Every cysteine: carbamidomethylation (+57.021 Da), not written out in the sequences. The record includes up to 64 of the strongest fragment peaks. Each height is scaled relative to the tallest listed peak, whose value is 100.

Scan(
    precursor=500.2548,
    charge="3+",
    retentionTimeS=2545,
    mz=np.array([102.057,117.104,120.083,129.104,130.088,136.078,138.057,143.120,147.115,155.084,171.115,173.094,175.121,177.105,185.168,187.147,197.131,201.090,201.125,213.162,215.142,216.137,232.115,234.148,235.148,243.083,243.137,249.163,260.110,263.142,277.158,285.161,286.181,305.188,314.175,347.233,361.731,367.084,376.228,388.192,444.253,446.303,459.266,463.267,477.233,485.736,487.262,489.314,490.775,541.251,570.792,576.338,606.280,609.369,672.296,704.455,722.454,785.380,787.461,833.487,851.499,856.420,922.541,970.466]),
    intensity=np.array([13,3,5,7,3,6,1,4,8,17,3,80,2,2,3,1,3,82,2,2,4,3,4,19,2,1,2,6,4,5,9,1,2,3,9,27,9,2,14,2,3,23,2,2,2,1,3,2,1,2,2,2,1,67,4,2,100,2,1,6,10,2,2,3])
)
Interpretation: VCVAVNAIMHNDR [probable, 90%]
Explained intensity: 4%
Backbone bonds with an ion: 8 of 12
Protein match: U32 family peptidase (MX635_02370, A0AAW8R670)
Protein's organism: Carnobacterium divergens
Observed mass: 1497.743 Da
Fragment ions: y1 (175.121) | a2 (232.115) | b2 (260.110) | y8++ (485.736) | y4 (541.251) | y10++ (570.792) | y5 (672.296) | y6 (785.380) | y7 (856.420) | y8 (970.466)

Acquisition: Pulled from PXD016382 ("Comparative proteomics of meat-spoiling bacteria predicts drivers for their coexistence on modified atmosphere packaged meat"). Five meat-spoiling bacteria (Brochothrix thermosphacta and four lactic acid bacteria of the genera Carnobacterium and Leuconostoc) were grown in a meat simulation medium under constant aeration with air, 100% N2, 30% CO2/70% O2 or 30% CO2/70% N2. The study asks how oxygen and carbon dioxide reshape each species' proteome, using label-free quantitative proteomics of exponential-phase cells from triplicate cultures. Experimental condition: material: bacterial cells; medium: meat simulation medium; time: exponential growth phase. The digesting enzyme was trypsin. Spectra were recorded on Q Exactive HF-X using HCD fragmentation.